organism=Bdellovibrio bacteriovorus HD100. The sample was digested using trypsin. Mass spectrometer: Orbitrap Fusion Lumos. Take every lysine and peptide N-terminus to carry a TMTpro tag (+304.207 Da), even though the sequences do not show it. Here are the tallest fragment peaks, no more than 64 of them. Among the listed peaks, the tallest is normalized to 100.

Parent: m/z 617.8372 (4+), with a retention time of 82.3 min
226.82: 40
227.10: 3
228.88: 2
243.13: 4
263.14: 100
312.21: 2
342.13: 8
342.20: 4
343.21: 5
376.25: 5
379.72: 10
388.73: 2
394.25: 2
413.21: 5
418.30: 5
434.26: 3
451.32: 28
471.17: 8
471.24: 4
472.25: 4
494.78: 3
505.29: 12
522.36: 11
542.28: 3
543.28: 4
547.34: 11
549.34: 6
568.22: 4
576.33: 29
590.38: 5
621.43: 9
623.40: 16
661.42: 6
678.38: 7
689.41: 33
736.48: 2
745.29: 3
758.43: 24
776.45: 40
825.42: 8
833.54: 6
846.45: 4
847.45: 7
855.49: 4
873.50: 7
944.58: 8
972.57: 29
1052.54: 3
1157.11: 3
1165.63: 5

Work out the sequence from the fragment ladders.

The uncharged mass of the precursor at m/z 617.8372 (4+) is 2467.320 Da.

y ions: C-terminus first, starting mass water plus a proton (19.018):
y1 451.32: +432.30 = K(+304.21)
y2 522.36: +71.04 = A
y3 623.40: +101.04 = T
y4 736.48: +113.08 = L/I
y5 833.54: +97.06 = P
From the last y ion up to MH+: 1634.79 = a gap that this step does not resolve

The b series goes from the N-terminus, and its starting value is a proton (1.007):
b1 418.30: +417.29 = L/I with the terminal +304.21
b2 549.34: +131.04 = M
b3 678.38: +129.04 = E
b4 825.42: +147.04 = M(+15.99)
b6 1052.54: +227.12 = a gap that fits A + R, or L/I + N, or Q + V (order open)
b7 1165.63: +113.09 = L/I

Joining the ladders at b 1165.63 and y 833.54: 470.16 = a gap that this step does not resolve

Together the steps give LMEM[Oxidation][227.12 Da]L[470.16 Da]PLTAK, with each open stretch written as its mass. Each L may be isoleucine.

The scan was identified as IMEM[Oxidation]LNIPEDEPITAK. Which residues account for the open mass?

227.12: LN, 227.127 by calculation
470.16: PEDE, 470.165 by calculation
Total: 2467.320 Da calculated, 2467.320 Da from the precursor.

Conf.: 99%
Peak annotations: 312.21 = y3 2+; 418.30 = b1; 451.32 = y1; 522.36 = y2; 549.34 = b2; 623.40 = y3; 678.38 = b3; 736.48 = y4; 825.42 = b4; 833.54 = y5; 944.58 = y6-H2O; 1052.54 = b6; 1165.63 = b7